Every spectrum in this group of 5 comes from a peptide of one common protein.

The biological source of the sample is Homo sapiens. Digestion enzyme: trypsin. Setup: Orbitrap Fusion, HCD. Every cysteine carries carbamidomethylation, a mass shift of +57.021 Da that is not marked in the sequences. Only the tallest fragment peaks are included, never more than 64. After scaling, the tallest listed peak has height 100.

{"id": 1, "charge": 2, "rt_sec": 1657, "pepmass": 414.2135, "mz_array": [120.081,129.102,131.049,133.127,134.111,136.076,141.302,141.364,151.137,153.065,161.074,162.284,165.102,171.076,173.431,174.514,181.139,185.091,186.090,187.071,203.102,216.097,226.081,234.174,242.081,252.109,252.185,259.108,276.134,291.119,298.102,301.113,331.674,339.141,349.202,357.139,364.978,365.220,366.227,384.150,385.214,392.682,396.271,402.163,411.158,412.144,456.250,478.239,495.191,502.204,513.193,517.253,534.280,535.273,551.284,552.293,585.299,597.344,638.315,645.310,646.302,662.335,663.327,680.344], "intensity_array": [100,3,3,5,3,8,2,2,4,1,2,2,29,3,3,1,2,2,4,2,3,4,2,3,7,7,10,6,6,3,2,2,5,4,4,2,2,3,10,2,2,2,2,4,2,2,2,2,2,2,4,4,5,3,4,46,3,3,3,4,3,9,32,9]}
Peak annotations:
151.137,y1 +K(+4.03)
252.185,y2 +T
366.227,y3 +N
552.293,y5 +GE
680.344,y6 +Q
276.134,b2 +FQ
133.127,y1-H2O
134.111,y1-NH3
234.174,y2-H2O
349.202,y3-NH3
478.239,y4-NH3
534.280,y5-H2O
535.273,y5-NH3
662.335,y6-H2O
663.327,y6-NH3
331.674,y6-H2O^2
259.108,b2-NH3
187.071,int. GE
216.097,int. NT
301.113,int. GEN
402.163,int. GENT
120.081,immonium F
Best hit: FQGENTK(+4.03) (confidence 0.99)

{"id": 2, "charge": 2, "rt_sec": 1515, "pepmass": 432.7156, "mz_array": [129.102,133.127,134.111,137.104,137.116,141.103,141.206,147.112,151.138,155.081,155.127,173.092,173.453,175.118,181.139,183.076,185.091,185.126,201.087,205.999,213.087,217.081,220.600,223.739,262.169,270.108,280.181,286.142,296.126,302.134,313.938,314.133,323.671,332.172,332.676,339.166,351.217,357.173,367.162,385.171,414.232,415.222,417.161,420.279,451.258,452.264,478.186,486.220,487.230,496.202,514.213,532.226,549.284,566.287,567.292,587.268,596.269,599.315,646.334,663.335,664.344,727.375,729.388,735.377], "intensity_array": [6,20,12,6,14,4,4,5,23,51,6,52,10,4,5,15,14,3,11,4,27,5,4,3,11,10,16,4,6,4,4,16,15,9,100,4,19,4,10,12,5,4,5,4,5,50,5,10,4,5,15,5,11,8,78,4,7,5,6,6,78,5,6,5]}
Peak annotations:
151.138,y1 +K(+4.03)
280.181,y2 +E
351.217,y3 +A
452.264,y4 +T
567.292,y5 +D
664.344,y6 +P
332.676,y6^2
735.377,y7 +A
201.087,b2 +EA
514.213,b5 +PDT
133.127,y1-H2O
134.111,y1-NH3
262.169,y2-H2O
549.284,y5-H2O
646.334,y6-H2O
323.671,y6-H2O^2
183.076,b2-H2O
496.202,b5-H2O
173.092,a2
486.220,a5
185.091,int. PD-CO
213.087,int. PD
217.081,int. DT
296.126,int. PDT-H2O
302.134,int. TAE
314.133,int. PDT
385.171,int. APDT
417.161,int. DTAE
Best hit: EAPDTAEK(+4.03) (confidence 0.99)

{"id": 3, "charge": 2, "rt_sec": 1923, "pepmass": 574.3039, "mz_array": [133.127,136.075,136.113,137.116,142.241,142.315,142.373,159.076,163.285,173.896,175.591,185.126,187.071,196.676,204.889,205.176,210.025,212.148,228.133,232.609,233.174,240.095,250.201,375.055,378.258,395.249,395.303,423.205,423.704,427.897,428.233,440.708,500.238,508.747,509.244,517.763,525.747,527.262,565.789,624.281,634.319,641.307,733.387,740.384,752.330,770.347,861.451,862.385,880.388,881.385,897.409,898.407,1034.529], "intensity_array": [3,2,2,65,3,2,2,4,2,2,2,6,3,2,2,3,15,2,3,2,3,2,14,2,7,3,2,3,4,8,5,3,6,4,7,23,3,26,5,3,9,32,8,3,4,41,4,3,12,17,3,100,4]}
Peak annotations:
185.126,y1 +R(+10.01)
527.262,y4 +PNM
641.307,y5 +N
770.347,y6 +E
898.407,y7 +Q
1034.529,y8 +K(+8.01)
517.763,y8^2
250.201,b2 +LK(+8.01)
378.258,b3 +Q
624.281,y5-NH3
752.330,y6-H2O
880.388,y7-H2O
881.385,y7-NH3
440.708,y7-H2O^2
509.244,y8-NH3^2
233.174,b2-NH3
565.789,parent-NH3^2
Best hit: LK(+8.01)QENPNMR(+10.01) (confidence 0.99)

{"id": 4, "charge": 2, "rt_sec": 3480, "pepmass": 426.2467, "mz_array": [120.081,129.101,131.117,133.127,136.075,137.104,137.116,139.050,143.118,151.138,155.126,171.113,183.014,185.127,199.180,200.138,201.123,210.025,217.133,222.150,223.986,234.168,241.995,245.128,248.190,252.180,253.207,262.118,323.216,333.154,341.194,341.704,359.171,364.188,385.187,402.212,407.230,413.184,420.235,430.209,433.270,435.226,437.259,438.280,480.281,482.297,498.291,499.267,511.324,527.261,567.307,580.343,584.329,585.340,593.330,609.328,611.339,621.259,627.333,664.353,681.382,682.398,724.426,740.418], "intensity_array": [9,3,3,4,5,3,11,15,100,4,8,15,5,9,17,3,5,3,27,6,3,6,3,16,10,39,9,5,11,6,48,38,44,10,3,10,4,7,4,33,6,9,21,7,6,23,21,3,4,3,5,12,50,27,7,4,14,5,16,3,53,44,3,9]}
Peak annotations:
155.126,y1 +K(+8.01)
252.180,y2 +P
323.216,y3 +A
437.259,y4 +N
584.329,y5 +F
681.382,y6 +P
341.194,y6^2
171.113,b2 +AV
137.116,y1-H2O
234.168,y2-H2O
420.235,y4-NH3
567.307,y5-NH3
664.353,y6-NH3
143.118,a2
333.154,int. FNA
359.171,int. PFN
430.209,int. PFNA
527.261,int. PFNAP
120.081,immonium F
Best hit: AVPFNAPK(+8.01) (confidence 0.99)

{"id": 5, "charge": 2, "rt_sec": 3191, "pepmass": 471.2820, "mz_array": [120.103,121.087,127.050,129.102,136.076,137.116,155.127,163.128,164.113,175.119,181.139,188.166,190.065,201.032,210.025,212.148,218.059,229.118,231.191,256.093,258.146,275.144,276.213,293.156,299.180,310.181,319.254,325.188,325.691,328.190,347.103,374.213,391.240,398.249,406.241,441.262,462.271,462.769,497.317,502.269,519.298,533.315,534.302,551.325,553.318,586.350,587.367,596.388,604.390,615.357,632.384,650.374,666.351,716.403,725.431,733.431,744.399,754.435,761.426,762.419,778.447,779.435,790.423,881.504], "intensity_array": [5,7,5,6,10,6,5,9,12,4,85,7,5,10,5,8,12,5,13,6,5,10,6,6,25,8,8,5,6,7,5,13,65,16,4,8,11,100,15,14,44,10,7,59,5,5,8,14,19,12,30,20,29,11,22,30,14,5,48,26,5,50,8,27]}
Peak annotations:
181.139,y1 +R(+6.02)
310.181,y2 +E
551.325,y4 +QL
666.351,y5 +D
779.435,y6 +L
276.213,b2 +R(+6.02)L
391.240,b3 +D
519.298,b4 +Q
632.384,b5 +L
761.426,b6 +E
163.128,y1-H2O
164.113,y1-NH3
293.156,y2-NH3
406.241,y3-NH3
533.315,y4-H2O
534.302,y4-NH3
374.213,b3-NH3
502.269,b4-NH3
615.357,b5-NH3
744.399,b6-NH3
604.390,a5
733.431,a6
462.769,parent-NH3^2
229.118,int. LD
Best hit: R(+6.02)LDQLER(+6.02) (confidence 0.99)

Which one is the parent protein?
Coiled-coil domain-containing protein 124 (CCDC124, Q96CT7).

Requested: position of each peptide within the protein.
FQGENTK (5-11), RLDQLER (60-66), EAPDTAEK (112-119), LKQENPNMR (184-192), AVPFNAPK (216-223).

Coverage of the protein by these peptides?
They account for 39 of the protein's 223 residues (17%).